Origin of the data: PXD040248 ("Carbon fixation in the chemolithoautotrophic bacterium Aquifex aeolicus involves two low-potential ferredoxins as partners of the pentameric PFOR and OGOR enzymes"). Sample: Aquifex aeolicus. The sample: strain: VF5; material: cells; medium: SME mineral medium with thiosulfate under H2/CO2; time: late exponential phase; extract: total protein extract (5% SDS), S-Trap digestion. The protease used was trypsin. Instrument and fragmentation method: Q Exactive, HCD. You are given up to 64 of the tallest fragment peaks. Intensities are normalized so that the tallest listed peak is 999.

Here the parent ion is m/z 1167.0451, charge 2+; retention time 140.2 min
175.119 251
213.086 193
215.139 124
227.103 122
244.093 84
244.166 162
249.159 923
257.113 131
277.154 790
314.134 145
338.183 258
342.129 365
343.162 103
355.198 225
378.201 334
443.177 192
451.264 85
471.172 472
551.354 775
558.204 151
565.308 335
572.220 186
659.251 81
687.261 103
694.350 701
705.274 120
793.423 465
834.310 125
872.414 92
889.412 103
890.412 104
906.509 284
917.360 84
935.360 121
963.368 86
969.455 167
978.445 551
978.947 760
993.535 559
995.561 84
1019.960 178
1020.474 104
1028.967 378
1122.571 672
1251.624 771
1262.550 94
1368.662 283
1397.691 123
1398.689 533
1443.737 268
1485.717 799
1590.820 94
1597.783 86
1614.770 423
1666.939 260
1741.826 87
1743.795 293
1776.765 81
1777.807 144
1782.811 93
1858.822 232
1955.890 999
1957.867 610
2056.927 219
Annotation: y1 +R at 175.119 | y2 +Y at 338.183 | y3 +I at 451.264 | y4 +N at 565.308 | y5 +E at 694.350 | y6 +V at 793.423 | y7 +L at 906.509 | y8 +S at 993.535 | y9 +E at 1122.571 | y10 +E at 1251.624 | y11 +F at 1398.689 | y12 +S at 1485.717 | y13 +E at 1614.770 | y14 +E at 1743.795 | y14++ at 872.414 | y15 +D at 1858.822 | y16 +P at 1955.890 | y16++ at 978.445 | y17 +T at 2056.927 | y17++ at 1028.967 | b2 +YI at 277.154 | b3 +T at 378.201 | y17-H2O++ at 1019.960 | a2 at 249.159 | internal-PD at 213.086 | internal-IT at 215.139 | internal-EN at 244.093 | internal-TPD at 314.134 | internal-PDE at 342.129 | internal-VEN at 343.162 | internal-TPDE at 443.177 | internal-PDEE at 471.172 | internal-PDEES at 558.204 | internal-PDEESF at 705.274 | y16++ isotope at 978.947
ID: YITPDEESFEESLVENIYR
Probability correct: 0.99
Runners-up: nothing close
Theoretical neutral mass: 2332.0747 Da
Explained intensity: 74%
Backbone bonds with an ion: 17 of 18
Protein: CRISPR associated protein Cas6 C-terminal domain-containing protein (aq_383, O66704)
Position in protein: 145-163